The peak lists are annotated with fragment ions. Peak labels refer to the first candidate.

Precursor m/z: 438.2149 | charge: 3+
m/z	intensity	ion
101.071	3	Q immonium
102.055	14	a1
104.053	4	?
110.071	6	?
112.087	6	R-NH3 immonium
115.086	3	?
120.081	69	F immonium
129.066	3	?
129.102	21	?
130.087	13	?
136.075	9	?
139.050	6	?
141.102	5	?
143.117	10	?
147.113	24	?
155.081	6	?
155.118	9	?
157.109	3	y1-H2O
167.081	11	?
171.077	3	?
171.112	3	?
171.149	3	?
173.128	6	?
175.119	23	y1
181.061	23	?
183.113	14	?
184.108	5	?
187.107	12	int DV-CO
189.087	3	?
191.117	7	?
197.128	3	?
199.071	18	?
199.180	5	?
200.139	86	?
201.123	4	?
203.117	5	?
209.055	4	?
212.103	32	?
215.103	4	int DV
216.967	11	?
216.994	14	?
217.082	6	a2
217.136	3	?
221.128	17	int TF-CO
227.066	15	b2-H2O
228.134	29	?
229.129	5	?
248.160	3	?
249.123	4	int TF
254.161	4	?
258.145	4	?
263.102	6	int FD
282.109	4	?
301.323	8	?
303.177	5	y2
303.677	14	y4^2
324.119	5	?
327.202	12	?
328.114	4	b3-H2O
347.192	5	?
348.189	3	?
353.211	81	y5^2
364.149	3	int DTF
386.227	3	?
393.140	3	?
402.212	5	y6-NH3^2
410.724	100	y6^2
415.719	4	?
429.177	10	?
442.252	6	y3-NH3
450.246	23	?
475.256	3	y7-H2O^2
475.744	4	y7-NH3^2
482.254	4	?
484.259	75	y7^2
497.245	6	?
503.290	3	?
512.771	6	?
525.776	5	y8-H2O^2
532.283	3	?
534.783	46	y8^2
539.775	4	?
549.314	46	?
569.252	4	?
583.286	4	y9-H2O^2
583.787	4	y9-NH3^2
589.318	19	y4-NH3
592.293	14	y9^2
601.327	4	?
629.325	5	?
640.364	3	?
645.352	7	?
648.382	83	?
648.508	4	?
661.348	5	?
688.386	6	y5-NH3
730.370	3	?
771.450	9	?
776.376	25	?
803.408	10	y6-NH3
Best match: EDTFDVFRQR (prob. 0.99)
Chemical formula: C57H85N17O19
Precursor error: +1.6 ppm
Matched intensity: 45%
Organism: Mus musculus
Observed mass: 1311.623 Da
Residues the ladder does not order: F7-R8

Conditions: Sample: Mus musculus. Recorded for this sample: strain: C57BL/10J; extract: SDS lysate, MED FASP LysC and trypsin digest. Peptides were produced with trypsin as the protease. Recorded with HCD fragmentation (instrument: Q Exactive HF).